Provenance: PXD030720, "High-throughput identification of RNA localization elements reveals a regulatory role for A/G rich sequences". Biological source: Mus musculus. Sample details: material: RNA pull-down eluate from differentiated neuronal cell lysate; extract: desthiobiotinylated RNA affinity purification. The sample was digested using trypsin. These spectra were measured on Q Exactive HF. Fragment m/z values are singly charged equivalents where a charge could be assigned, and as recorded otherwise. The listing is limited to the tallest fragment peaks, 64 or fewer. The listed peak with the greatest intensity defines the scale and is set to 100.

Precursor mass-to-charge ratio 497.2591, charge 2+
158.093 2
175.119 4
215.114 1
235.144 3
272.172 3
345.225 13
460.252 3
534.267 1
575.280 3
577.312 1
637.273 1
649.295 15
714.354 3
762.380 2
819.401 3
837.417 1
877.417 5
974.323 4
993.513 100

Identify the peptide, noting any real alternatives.
- VYRDDIGR | very strong

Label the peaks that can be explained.
158.09,y1-NH3
175.12,y1
215.11,y2-NH3
235.14,a2
345.23,y3
460.25,y4
534.27,b4
575.28,y5
649.30,b5
714.35,y6-NH3
762.38,b6
819.40,b7
877.42,y7-NH3
993.51,precursor

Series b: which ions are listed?
b4, b5, b6 and b7.

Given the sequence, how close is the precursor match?
Theory gives m/z 497.2592; the error is then -0.3 ppm.